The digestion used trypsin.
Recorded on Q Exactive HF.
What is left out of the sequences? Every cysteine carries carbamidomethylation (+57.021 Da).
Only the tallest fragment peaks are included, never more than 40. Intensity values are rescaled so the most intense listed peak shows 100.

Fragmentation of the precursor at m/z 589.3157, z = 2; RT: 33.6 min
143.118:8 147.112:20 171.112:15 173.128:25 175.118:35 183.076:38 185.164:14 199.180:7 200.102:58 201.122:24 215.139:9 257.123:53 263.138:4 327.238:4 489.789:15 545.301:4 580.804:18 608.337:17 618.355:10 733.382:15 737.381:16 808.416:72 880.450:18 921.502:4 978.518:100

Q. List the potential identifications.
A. AQGLAESAGFVK, probability 0.99

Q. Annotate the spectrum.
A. 143.118 -> internal GL-CO, 147.112 -> y1, 171.112 -> internal GL, 183.076 -> b2-NH3, 200.102 -> b2, 257.123 -> b3, 580.804 -> parent-NH3^2+, 608.337 -> y6, 737.381 -> y7, 808.416 -> y8, 921.502 -> y9, 978.518 -> y10

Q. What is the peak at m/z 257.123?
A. m/z 257.123 corresponds to b3, i.e. the first 3 residues (AQG), charge 1+.